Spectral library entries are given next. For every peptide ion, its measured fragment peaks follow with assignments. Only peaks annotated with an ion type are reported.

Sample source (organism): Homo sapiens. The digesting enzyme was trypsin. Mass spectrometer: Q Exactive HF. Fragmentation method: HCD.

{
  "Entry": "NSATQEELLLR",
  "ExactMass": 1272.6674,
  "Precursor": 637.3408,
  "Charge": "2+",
  "mz_values": [101.072,173.092,174.087,175.119,202.082,273.120,288.203,356.157,374.168,401.288,514.376,643.409,772.458,883.492,900.510,1001.558,1072.602],
  "intensity_values": [17.9,12.4,53.5,68.5,100.0,41.0,44.9,11.8,11.9,14.6,15.2,45.0,99.6,15.6,68.4,97.4,56.0],
  "ion": ["immonium Q","AT internal","a2+","y1+","b2+","b3+","y2+","b4-H2O+","b4+","y3+","y4+","y5+","y6+","y7-NH3+","y7+","y8+","y9+"]
}
Reliability: very strong

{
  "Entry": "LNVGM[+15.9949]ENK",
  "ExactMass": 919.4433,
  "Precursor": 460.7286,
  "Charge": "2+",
  "mz_values": [72.081,84.045,84.081,86.097,87.056,102.056,129.102,130.087,147.113,200.140,205.064,211.108,228.135,244.130,261.156,334.108,372.189,390.197,530.259,537.239,594.254,629.323,693.323,743.367,807.368],
  "intensity_values": [8.7,3.5,13.6,100.0,1.0,1.5,15.7,3.8,7.3,4.6,2.8,7.5,21.0,1.1,7.1,1.1,2.3,2.7,6.0,2.5,10.0,5.6,3.9,1.4,1.1],
  "ion": ["immonium V","immonium E-H2O","immonium K-NH3","immonium L/I","immonium N","immonium E","y1-H2O+","y1-NH3+","y1+","a2+","GM[+15.9949] internal","b2-NH3+","b2+","y2-NH3+","y2+","GM[+15.9949]E internal","y3-H2O+","y3+","y5-CH4SO+","y4+","y5+","y6-CH4SO+","y6+","y7-CH4SO+","y7+"]
}
Reliability: very strong

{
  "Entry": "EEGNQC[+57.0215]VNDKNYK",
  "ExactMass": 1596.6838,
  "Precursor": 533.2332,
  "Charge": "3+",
  "mz_values": [129.103,130.086,136.076,147.113,231.099,241.082,259.094,300.131,310.178,391.190,424.217,440.732,520.743,540.202,552.320,575.768,576.265,670.304,781.391,1040.497],
  "intensity_values": [100.0,29.4,27.2,59.7,39.8,77.4,8.7,8.0,24.4,7.0,11.6,11.7,9.4,9.4,9.3,9.7,32.4,22.9,49.8,8.0],
  "ion": ["y1-H2O+","y1-NH3+","immonium Y","y1+","a2+","b2-H2O+","b2+","GNQ internal","y2+","y6++","y3+","y7++","y8++","b5-H2O+","y4+","y9-H2O++","y9-NH3++","y11++","y6+","y8+"]
}
Reliability: very strong